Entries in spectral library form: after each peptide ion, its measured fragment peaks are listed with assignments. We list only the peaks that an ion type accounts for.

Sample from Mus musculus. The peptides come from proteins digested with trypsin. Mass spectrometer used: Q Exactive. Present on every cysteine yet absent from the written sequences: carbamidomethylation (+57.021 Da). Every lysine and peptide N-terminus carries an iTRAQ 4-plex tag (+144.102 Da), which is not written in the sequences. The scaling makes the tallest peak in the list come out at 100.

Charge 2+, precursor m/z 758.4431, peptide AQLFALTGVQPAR
picco 120.081: 46 imm(F)
picco 145.109: 100 tag ion
picco 158.092: 18 y1-NH3
picco 175.119: 74 y1
picco 188.150: 24 a1
picco 216.146: 35 b1
picco 344.205: 43 b2
picco 457.289: 30 b3
picco 728.399: 23 y7
picco 912.526: 32 y9
picco 1059.597: 38 y10
picco 1172.677: 26 y11
picco 1300.740: 18 y12
Estimated confidence: almost certain, 99%

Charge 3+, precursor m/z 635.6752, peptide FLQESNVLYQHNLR
picco 101.071: 8 imm(Q)
picco 110.071: 35 imm(H)
picco 120.081: 12 imm(F)
picco 136.076: 61 imm(Y)
picco 145.108: 31 tag ion
picco 175.119: 39 y1
picco 252.109: 10 int(HN)
picco 270.156: 8 y4 2+
picco 288.203: 9 y2
picco 292.178: 20 b1
picco 365.194: 7 int(HNL)
picco 402.246: 19 y3
picco 405.262: 27 b2
picco 505.328: 7 a3
picco 522.273: 10 y4-NH3
picco 533.321: 42 b3
picco 539.305: 42 y4
picco 650.338: 15 y5-NH3
picco 662.364: 45 b4
picco 667.364: 48 y5
picco 731.385: 23 b5-H2O
picco 749.395: 24 b5
picco 813.402: 11 y6-NH3
picco 830.427: 100 y6
picco 835.442: 12 a6
picco 845.427: 23 b6-H2O
picco 863.438: 78 b6
picco 926.486: 7 y7-NH3
picco 943.511: 57 y7
picco 962.507: 26 b7
picco 1042.579: 7 y8
Estimated confidence: almost certain, 99%

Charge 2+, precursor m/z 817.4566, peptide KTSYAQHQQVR
picco 110.071: 57 imm(H)
picco 145.109: 35 tag ion
picco 158.092: 23 y1-NH3
picco 175.119: 100 y1
picco 530.302: 30 y4
picco 616.837: 27 b8 2+
picco 650.335: 23 y5-NH3
picco 667.364: 30 y5
picco 740.454: 28 a4
picco 768.448: 16 b4
picco 795.428: 37 y6
picco 808.448: 20 parent-H2O 2+
picco 808.947: 25 parent-NH3 2+
picco 839.483: 23 b5
picco 866.458: 25 y7
picco 967.543: 60 b6
picco 1029.520: 26 y8
picco 1116.551: 45 y9
picco 1199.590: 31 y10-H2O
picco 1217.599: 93 y10
Estimated confidence: almost certain, 99%

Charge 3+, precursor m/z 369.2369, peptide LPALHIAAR
picco 110.071: 84 imm(H)
picco 112.087: 5 imm(R-NH3)
picco 141.102: 6 int(PA-CO)
picco 143.082: 4 int(AA)
picco 145.109: 19 tag ion
picco 157.108: 3 y1-H2O
picco 157.133: 3 int(AL-CO)
picco 158.092: 25 y1-NH3
picco 169.097: 12 int(PA)
picco 175.119: 100 y1
picco 185.128: 5 int(AL)
picco 223.155: 14 int(LH-CO)
picco 229.129: 12 y2-NH3
picco 230.198: 10 a1
picco 246.156: 5 y2
picco 251.150: 8 int(LH)
picco 258.193: 23 b1
picco 282.181: 3 int(PAL)
picco 284.172: 6 y5 2+
picco 300.167: 8 y3-NH3
picco 317.193: 27 y3
picco 322.187: 4 int(ALH)
picco 398.288: 6 a3
picco 413.250: 2 y4-NH3
picco 426.283: 38 b3
picco 430.277: 33 y4
picco 511.372: 5 a4
picco 539.368: 8 b4
picco 567.336: 11 y5
picco 680.419: 3 y6
picco 751.458: 3 y7
Estimated confidence: almost certain, 99%